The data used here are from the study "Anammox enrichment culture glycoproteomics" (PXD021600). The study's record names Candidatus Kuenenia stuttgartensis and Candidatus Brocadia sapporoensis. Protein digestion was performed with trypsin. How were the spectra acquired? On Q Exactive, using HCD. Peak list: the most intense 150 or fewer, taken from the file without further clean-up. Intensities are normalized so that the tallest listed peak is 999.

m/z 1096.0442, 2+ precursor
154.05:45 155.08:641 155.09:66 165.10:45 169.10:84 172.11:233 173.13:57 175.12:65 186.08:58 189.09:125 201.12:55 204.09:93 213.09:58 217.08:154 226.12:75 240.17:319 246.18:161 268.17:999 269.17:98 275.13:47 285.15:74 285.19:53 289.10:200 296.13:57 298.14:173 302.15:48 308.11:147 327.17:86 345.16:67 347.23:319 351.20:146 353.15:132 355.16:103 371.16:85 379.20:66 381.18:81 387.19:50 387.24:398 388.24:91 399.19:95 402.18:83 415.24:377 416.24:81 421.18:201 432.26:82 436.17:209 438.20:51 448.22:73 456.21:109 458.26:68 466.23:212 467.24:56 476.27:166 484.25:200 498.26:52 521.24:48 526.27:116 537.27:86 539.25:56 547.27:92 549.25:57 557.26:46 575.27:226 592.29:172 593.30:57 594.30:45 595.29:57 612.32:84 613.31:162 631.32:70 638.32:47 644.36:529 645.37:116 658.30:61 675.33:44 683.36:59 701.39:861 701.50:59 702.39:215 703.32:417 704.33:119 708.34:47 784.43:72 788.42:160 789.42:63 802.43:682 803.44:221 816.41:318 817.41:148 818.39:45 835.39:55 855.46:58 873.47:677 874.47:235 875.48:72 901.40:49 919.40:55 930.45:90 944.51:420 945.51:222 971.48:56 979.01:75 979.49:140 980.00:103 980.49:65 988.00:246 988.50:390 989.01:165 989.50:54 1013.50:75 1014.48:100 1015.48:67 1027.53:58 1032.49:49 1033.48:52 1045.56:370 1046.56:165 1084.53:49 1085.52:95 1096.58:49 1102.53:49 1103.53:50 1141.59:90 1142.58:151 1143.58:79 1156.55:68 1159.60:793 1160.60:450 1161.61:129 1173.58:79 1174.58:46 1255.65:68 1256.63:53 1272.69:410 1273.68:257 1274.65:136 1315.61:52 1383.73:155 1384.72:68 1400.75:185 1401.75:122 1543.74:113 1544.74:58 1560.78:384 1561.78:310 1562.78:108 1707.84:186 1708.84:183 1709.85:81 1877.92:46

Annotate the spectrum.
m/z 268.17: PGL internal
m/z 701.39: y7
m/z 1159.60: y12
m/z 802.43: y8
m/z 873.47: y9
m/z 155.08: PG internal
m/z 644.36: y6
m/z 1160.60: y12+i
m/z 944.51: y10
m/z 1272.69: y13
m/z 988.50: y19^2+i
m/z 1560.78: y15
m/z 415.24: PGLF internal
m/z 1045.56: y11
m/z 347.23: y3
m/z 1561.78: y15+i
m/z 1273.68: y13+i
m/z 988.00: y19^2
m/z 874.47: y9+i
m/z 575.27: PGLFC[+57.0215] internal
m/z 945.51: y10+i
m/z 803.44: y8+i
m/z 702.39: y7+i
m/z 466.23: b5-H2O
m/z 436.17: FC[+57.0215]Q internal
m/z 289.10: C[+57.0215]Q internal
m/z 484.25: b5
m/z 1707.84: y16
m/z 1400.75: y14
m/z 1708.84: y16+i
m/z 298.14: PAE internal
m/z 476.27: y4
m/z 989.01: y19^2+2i
m/z 1046.56: y11+i
m/z 613.31: b6-H2O
m/z 246.18: y2
m/z 1383.73: y14-NH3
m/z 217.08: b2
m/z 1142.58: y12-NH3
m/z 308.11: FC[+57.0215] internal
m/z 979.49: y19-NH3^2
m/z 353.15: b4-H2O
m/z 1161.61: y12+2i
m/z 189.09: a2
m/z 1401.75: y14+i
m/z 645.37: y6+i
m/z 1543.74: y15-NH3
m/z 1562.78: y15+2i
m/z 980.00: y19-NH3^2+i
m/z 355.16: GPAE internal
m/z 1014.48: b9-H2O
m/z 269.17: PGL internal+i
m/z 399.19: PAET internal
m/z 1141.59: y12-H2O
m/z 327.17: ATGP internal
m/z 371.16: b4
m/z 169.10: PA internal
m/z 402.18: C[+57.0215]QI internal
m/z 1709.85: y16+2i
m/z 416.24: PGLF internal+i
m/z 1143.58: y12-NH3+i
m/z 226.12: GPA internal
m/z 979.01: y19-H2O^2
m/z 784.43: y8-H2O
m/z 875.48: y9+2i
m/z 631.32: b6
m/z 458.26: y4-H2O
m/z 1255.65: y13-NH3
m/z 1015.48: b9-H2O+i
m/z 980.49: y19-NH3^2+2i
m/z 855.46: y9-H2O
m/z 1544.74: y15-NH3+i
m/z 549.25: LFC[+57.0215]Q internal
m/z 173.13: TV-CO internal
m/z 296.13: b3-H2O
m/z 467.24: b5-H2O+i
m/z 201.12: TV internal
m/z 919.40: b8
m/z 1033.48: b9+i
m/z 901.40: b8-H2O
m/z 1032.49: b9

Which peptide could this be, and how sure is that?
{"SEPGLFC[+57.0215]QINTAATGPAETVK": 0.99}

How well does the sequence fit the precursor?
From the calculated m/z, 1096.0386, an error of +5.1 ppm follows.

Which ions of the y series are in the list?
y2, y3, y4, y6, y7, y8, y9, y10, y11, y12, y13, y14, y15, y16 and y19.

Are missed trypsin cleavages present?
No missed cleavages.

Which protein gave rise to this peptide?
Putative superoxide reductase (KsCSTR_48350, Q1PVQ5, Kuenenia stuttgartiensis), residues 2 to 22.